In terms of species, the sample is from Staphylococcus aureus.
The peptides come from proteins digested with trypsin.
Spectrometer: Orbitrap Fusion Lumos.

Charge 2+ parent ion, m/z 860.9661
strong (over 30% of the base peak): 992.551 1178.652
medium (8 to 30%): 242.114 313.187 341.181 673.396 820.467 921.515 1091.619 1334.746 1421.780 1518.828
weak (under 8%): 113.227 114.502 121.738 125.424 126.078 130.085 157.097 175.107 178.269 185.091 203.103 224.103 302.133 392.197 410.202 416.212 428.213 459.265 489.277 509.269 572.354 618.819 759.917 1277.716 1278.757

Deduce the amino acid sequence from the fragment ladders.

The precursor m/z of 860.9661 at charge 2+ translates to a neutral mass of 1719.918 Da.

y ladder from the C-terminus, baseline water + proton = 19.018:
y ion 459.265: +440.247 = a gap that this step does not resolve
y ion 572.354: +113.089 = L/I
y ion 673.396: +101.042 = T
y ion 820.467: +147.071 = F
y ion 921.515: +101.048 = T
y ion 992.551: +71.036 = A
y ion 1091.619: +99.068 = V
y ion 1178.652: +87.033 = S
y ion 1277.716: +99.064 = V
y ion 1334.746: +57.030 = G
y ion 1421.780: +87.034 = S
y ion 1518.828: +97.048 = P
Difference between MH+ and the last y ion: 202.10 = a gap that could be A + M, or T + T

From these steps alone: [202.10]PSGVSVATFTL[440.247]. I and L are not distinguished.

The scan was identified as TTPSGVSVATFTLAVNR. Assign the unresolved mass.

TT accounts for the 202.10 gap (calc. 202.095).
AVNR accounts for the 440.247 gap (calc. 440.250).
Calculated mass 1719.916 Da; observed 1719.918 Da.

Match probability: 99%
Peak annotations: [(459.265, "y4"), (572.354, "y5"), (673.396, "y6"), (820.467, "y7"), (921.515, "y8"), (992.551, "y9"), (1091.619, "y10"), (1178.652, "y11"), (1277.716, "y12"), (1334.746, "y13"), (1421.780, "y14"), (1518.828, "y15"), (759.917, "y15(2+)"), (203.103, "b2"), (185.091, "b2-H2O"), (175.107, "a2"), (157.097, "int(GV)"), (224.103, "int(PSG-H2O)"), (242.114, "int(PSG)"), (341.181, "int(PSGV)"), (428.213, "int(PSGVS)")]